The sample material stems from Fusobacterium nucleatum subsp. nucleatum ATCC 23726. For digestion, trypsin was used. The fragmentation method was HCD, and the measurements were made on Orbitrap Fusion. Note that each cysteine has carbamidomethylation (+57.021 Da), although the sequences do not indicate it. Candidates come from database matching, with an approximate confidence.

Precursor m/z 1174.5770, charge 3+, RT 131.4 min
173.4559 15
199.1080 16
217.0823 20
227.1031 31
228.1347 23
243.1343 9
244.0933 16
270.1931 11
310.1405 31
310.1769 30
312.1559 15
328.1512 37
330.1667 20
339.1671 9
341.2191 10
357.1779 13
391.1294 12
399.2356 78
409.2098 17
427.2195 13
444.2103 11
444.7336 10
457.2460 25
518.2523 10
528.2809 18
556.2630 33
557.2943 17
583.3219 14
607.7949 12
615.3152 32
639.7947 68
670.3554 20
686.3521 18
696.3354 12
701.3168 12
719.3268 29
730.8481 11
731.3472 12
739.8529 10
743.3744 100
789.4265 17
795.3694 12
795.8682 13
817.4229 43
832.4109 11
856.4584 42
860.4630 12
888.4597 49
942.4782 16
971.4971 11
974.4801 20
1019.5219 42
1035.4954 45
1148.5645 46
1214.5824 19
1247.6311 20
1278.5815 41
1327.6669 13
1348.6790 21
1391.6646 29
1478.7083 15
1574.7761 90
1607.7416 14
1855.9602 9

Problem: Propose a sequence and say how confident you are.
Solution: RLEPSSFAM[Oxidation]NELSELNLPETVEYIGASAFYK
How sure: confident

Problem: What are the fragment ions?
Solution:
743.3744	y(7)
1574.7761	y(14)
399.2356	b(3)
639.7947	b(11) 2+
888.4597	b(8)
1148.5645	y(10)
1035.4954	b(9)
817.4229	b(7)
856.4584	y(8)
1019.5219	y(9)
1278.5815	b(11)
328.1512	internal-PET
556.2630	internal-PETVE
615.3152	y(5)
227.1031	internal-EP
310.1405	internal-PET-H2O
310.1769	y(2)
719.3268	internal-PETVEY
1391.6646	b(12)
457.2460	y(3)
228.1347	internal-LN
1348.6790	y(12)
1247.6311	y(11)
670.3554	b(6)
974.4801	b(17) 2+
330.1667	internal-ELS
217.0823	internal-SE
1214.5824	b(11)-CH4SO
686.3521	y(6)
528.2809	y(4)
789.4265	a(7)
244.0933	internal-NE
199.1080	internal-EP-CO
312.1559	internal-ELS-H2O
1478.7083	b(13)
583.3219	b(5)
1607.7416	b(14)
427.2195	internal-LEPS
1327.6669	b(12)-CH4SO
795.8682	b(14)-NH3 2+
357.1779	internal-NEL
795.3694	b(14)-H2O 2+
731.3472	b(13)-H2O 2+ 13C
696.3354	b(12) 2+
860.4630	a(8)
391.1294	internal-M[Oxidation]NE
444.2103	internal-NELS
730.8481	b(13)-H2O 2+
270.1931	b(2)
971.4971	b(9)-CH4SO
341.2191	internal-LNL
518.2523	b(9) 2+
739.8529	b(13) 2+
444.7336	b(8) 2+
243.1343	internal-LE
339.1671	internal-NEL-H2O

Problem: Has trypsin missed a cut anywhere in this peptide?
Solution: Total missed: 1 (after R1).

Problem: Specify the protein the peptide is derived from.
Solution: Leucine-rich repeat domain-containing protein (HMPREF0397_0753, D5RC18), residues 117 to 147.

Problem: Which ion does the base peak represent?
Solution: m/z 743.3744 is identified as y(7), representing the last 7 residues (GASAFYK), charge 1+.